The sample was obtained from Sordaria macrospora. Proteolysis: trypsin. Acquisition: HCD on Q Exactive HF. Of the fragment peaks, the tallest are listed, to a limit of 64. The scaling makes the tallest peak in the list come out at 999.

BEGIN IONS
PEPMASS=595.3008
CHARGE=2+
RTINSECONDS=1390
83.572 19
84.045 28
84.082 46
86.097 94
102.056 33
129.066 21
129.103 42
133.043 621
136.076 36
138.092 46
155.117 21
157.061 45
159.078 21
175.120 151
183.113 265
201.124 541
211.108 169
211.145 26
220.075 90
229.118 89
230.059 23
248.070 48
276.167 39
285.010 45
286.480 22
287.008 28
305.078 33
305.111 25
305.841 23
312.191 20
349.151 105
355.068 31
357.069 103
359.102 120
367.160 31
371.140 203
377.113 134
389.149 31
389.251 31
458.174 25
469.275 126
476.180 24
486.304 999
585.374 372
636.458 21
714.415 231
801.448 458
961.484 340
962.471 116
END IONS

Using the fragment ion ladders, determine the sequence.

The precursor ion (m/z 595.3008, charge 2+) has a neutral mass of 1188.587 Da.

y ions, from the C-terminus, starting at water plus a proton (19.018):
y1 175.120: +156.102 = R
y2 276.167: +101.047 = T
y3 389.251: +113.084 = L/I
y4 486.304: +97.053 = P
y5 585.374: +99.070 = V
y6 714.415: +129.041 = E
y7 801.448: +87.033 = S
y8 961.484: +160.036 = C(+57.02)
From the last y ion to the intact peptide (MH+): 228.11 = a gap consistent with D + L/I, or E + V, or M + P

b series (read from the N-terminus; start 1.007, a proton):
b2 229.118: +228.111 = a gap consistent with D + L/I, or E + V, or M + P
b3 389.149: +160.031 = C(+57.02)
b4 476.180: +87.031 = S

These singly charged ions give only part of the sequence: {228.111}C[+57.0215]SEVPLTR. Any L could be I.

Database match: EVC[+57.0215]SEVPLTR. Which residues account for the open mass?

228.111: EV, 228.111 by calculation
The whole peptide comes to 1188.581 Da, against 1188.587 measured.

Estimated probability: 0.99
Annotated peaks: y1 at 175.120; y2 at 276.167; y3 at 389.251; y4 at 486.304; y5 at 585.374; y6 at 714.415; y7 at 801.448; y8 at 961.484; b2 at 229.118; b3 at 389.149; b4 at 476.180; y4-NH3 at 469.275; b2-H2O at 211.108; b3-H2O at 371.140; b4-H2O at 458.174; a1 at 102.056; a2 at 201.124; internal PL at 211.145; internal C[+57.0215]S-CO at 220.075; internal C[+57.0215]S-H2O at 230.059; internal C[+57.0215]S at 248.070; internal PLT at 312.191; internal C[+57.0215]SE-H2O at 359.102; internal C[+57.0215]SE at 377.113; imm E-H2O at 84.045; imm L/I at 86.097; imm C(cam) at 133.043